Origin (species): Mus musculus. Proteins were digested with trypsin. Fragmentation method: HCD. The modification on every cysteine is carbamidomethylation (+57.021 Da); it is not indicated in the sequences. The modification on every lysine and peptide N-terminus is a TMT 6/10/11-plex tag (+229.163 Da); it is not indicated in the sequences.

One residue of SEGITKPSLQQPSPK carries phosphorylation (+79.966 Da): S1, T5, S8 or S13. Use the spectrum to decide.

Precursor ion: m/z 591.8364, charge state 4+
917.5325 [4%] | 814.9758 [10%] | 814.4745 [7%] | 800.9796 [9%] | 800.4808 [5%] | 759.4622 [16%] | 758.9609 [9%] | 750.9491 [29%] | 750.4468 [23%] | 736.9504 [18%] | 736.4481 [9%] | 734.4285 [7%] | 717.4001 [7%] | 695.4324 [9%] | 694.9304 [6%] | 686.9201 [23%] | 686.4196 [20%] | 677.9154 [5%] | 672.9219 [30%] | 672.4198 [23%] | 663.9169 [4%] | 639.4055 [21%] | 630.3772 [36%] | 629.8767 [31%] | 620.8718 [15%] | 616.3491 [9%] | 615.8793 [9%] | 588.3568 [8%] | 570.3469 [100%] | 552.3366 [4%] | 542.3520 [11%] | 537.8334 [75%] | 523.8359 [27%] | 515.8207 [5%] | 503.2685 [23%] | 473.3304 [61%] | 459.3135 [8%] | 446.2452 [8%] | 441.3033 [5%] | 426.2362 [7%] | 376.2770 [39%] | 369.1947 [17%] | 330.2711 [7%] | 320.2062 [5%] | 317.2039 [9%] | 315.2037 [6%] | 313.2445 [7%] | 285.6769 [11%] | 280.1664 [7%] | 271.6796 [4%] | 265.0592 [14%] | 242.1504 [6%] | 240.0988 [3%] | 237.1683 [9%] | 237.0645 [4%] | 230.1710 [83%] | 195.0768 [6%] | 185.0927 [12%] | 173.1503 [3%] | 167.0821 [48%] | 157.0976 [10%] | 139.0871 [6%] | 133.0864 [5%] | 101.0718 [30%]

Judged by b8^2+ at 629.8767, b9^2+ at 686.4196 and b10^2+ at 750.4468, the fit is to S13 and not to S8. The observation of b6^2+ at 537.8334, b8^2+ at 629.8767 and b10^2+ at 750.4468 is consistent with S13 and inconsistent with T5. The observation of b6^2+ at 537.8334, b8^2+ at 629.8767 and b10^2+ at 750.4468 is consistent with S13 and inconsistent with S1. It is on S13, making the peptide SEGITKPSLQQPS[Phospho]PK.

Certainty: high, 99%
Annotation:
376.2770 → y1
473.3304 → y2
237.1683 → y2^2+
369.1947 → y4^2+
317.2039 → b1
446.2452 → b2
503.2685 → b3
616.3491 → b4
717.4001 → b5
537.8334 → b6^2+
629.8767 → b8^2+
686.4196 → b9^2+
750.4468 → b10^2+
814.4745 → b11^2+
542.3520 → y3-98
271.6796 → y3-98^2+
639.4055 → y4-98
320.2062 → y4-98^2+
620.8718 → b8-18^2+
588.3568 → a4
426.2362 → int(PSLQ)
101.0718 → immonium Q
230.1710 → intact tag
630.3772 → b8^2+ isotope
686.9201 → b9^2+ isotope
750.9491 → b10^2+ isotope
814.9758 → b11^2+ isotope